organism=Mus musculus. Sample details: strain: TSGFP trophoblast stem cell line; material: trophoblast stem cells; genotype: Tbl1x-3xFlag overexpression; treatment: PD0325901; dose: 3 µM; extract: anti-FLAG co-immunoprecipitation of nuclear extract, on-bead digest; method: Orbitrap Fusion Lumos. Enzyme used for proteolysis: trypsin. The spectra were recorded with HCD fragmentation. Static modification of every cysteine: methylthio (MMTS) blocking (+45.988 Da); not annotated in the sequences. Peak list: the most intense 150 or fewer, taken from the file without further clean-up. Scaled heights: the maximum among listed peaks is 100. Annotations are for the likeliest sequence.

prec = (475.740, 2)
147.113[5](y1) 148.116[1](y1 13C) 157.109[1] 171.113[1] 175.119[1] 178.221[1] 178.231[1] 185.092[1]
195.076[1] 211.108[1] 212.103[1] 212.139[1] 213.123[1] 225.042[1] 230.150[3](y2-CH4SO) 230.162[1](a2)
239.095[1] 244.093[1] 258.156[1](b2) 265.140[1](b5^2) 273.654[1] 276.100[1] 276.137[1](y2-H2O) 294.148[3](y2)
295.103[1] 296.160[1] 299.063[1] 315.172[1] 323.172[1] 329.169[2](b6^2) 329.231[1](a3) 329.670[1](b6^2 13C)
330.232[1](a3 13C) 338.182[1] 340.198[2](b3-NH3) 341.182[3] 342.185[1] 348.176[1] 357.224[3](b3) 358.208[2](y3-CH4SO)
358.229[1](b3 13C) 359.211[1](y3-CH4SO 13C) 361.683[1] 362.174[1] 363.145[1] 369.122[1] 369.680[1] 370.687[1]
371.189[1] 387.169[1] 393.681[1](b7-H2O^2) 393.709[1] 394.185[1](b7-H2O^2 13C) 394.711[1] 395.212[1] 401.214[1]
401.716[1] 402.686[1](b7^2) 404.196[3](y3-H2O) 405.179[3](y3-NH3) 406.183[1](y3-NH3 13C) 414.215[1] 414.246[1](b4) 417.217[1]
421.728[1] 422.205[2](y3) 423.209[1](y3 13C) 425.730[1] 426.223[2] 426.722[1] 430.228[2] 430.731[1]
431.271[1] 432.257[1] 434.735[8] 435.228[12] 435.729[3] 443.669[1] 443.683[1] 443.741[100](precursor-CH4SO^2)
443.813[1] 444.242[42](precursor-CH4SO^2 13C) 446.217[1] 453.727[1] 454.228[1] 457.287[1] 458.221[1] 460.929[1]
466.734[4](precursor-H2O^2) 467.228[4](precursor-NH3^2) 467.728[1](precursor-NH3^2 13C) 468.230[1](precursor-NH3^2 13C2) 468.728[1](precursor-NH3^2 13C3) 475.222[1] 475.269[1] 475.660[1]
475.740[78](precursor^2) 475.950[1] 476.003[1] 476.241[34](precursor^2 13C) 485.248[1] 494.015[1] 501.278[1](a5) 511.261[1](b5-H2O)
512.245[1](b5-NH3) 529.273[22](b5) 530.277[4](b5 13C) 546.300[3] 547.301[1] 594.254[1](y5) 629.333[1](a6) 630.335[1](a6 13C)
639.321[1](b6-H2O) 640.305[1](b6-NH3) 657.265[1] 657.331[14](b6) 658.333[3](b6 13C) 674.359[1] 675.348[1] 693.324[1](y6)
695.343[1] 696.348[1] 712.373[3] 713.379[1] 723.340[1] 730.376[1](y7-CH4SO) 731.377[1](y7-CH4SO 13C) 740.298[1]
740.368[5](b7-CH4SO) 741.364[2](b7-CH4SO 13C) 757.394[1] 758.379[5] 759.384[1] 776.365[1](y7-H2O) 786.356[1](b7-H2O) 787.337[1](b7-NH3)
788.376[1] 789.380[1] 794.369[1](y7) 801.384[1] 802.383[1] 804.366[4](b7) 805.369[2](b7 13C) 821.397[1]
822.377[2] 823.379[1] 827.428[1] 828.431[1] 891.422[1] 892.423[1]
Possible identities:
- RTVGDQM(ox)K, 99%
Monoisotopic mass: 949.4651 Da
Intensity explained: 83%
Bond coverage: 7 of 7
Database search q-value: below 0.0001
Source protein: Pre-mRNA-processing factor 6 (Prpf6, Q91YR7)